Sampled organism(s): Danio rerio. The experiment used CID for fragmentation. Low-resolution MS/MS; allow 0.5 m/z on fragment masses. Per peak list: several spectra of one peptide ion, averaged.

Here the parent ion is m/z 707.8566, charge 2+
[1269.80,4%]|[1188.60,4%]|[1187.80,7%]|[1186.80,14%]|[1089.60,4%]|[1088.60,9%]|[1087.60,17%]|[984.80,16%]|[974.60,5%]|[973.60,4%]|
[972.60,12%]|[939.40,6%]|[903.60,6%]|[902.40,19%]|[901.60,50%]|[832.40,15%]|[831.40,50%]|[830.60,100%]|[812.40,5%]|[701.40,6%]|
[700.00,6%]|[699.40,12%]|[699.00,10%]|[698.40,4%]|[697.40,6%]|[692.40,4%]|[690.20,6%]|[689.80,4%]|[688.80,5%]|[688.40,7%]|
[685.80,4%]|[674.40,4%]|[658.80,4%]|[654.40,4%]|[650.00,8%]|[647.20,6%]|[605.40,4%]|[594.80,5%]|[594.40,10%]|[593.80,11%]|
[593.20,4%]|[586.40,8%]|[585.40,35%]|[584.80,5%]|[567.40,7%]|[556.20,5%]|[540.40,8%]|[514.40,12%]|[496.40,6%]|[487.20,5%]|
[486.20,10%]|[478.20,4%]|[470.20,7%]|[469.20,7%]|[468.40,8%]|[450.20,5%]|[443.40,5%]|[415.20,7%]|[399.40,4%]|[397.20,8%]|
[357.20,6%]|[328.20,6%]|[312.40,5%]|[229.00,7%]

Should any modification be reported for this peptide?
No, none.

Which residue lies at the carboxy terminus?
K, lysine.

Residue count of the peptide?
13 amino acid residues.

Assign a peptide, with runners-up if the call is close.
VEVDAAPQEDLTK 99%

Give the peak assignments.
328.20 is b3, 443.40 is b4, 496.40 is b5-H2O, 514.40 is b5, 567.40 is b6-H2O, 585.40 is b6, 586.40 is b6+i, 593.80 is y11(2+), 605.40 is y5, 699.00 is precursor-H2O(2+), 830.60 is y7, 831.40 is y7+i, 901.60 is y8, 902.40 is y8+i, 972.60 is y9, 973.60 is y9+i, 1087.60 is y10, 1088.60 is y10+i, 1186.80 is y11, 1187.80 is y11+i

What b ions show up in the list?
b3, b4, b5 and b6.